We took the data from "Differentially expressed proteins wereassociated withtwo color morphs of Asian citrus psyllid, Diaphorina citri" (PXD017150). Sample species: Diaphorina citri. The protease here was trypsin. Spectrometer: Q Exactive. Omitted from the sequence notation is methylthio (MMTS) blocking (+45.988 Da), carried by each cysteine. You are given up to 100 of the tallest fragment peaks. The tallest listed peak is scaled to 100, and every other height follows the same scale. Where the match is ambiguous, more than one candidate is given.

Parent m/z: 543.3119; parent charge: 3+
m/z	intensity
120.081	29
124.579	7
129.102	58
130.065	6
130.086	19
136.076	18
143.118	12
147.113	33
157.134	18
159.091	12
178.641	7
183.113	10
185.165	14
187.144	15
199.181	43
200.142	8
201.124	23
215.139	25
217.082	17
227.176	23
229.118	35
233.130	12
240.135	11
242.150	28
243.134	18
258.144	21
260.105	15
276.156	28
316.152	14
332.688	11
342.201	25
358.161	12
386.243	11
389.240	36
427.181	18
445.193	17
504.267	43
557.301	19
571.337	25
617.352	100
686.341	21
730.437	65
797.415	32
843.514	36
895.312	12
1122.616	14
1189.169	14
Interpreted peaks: {"147.113": "y1 +K", "276.156": "y2 +E", "389.240": "y3 +L", "504.267": "y4 +D", "617.352": "y5 +I", "730.437": "y6 +I", "843.514": "y7 +L", "242.150": "b2 +LQ", "686.341": "b6", "129.102": "y1-H2O", "130.086": "y1-NH3", "258.144": "y2-H2O", "199.181": "LI-CO internal", "201.124": "EV-CO internal", "215.139": "LE-CO internal", "217.082": "SE internal", "227.176": "LI internal", "229.118": "EV internal", "243.134": "LE internal", "316.152": "SEV internal", "342.201": "EVL internal", "358.161": "EVE internal", "445.193": "SEVE internal"}
Peptide: LQSEVEVLIIDLEK
Confidence: 99%
PTMs: none; Calculated monoisotopic mass: 1626.9080 Da; Matched intensity: 68%; Bond coverage: 9 of 13; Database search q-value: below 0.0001; Protein: Paramyosin, long form (LOC103508718, A0A3Q0IRX6); Position in protein: 212-225; Taxon: Diaphorina citri; Order taken from the database: L1-Q2, S3-E6